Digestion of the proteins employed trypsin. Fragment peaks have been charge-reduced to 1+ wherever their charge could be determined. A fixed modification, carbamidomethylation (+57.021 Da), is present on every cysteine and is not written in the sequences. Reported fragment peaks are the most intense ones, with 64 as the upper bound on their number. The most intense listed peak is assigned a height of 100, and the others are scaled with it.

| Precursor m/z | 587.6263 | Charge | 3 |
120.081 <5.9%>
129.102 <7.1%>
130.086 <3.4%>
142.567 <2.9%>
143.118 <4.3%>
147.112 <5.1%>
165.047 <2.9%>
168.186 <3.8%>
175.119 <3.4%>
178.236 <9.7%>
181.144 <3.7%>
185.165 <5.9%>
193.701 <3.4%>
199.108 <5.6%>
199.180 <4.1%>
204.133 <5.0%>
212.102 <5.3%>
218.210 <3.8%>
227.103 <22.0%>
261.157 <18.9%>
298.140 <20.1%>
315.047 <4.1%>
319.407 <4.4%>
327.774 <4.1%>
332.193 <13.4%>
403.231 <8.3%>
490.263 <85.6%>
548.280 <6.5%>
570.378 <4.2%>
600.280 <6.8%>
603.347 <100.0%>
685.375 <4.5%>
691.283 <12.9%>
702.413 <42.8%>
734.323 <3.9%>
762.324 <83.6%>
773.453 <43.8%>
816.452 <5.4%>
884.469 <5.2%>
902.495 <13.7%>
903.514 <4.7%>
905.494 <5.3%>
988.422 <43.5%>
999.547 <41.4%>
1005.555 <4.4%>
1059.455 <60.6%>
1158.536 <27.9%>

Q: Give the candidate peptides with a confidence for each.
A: KWDTCAPEAVLSAAGGK (prob. 0.99)

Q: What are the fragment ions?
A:
603.347  y7
490.263  y6
762.324  b6
1059.455  b9
773.453  y9
988.422  b8
702.413  y8
999.547  y11
1158.536  b10
227.103  PE internal
298.140  APE internal
261.157  y3
902.495  y10
332.193  y4
691.283  b5
403.231  y5
129.102  y1-H2O
199.108  PE-CO internal
147.112  y1
204.133  y2
130.086  y1-NH3

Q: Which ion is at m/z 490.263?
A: At m/z 490.263: y6, corresponding to the last 6 residues (SAAGGK), charge 1+.

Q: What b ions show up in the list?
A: b5, b6, b8, b9 and b10.

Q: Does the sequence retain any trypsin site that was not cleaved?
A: 1 found, after K1.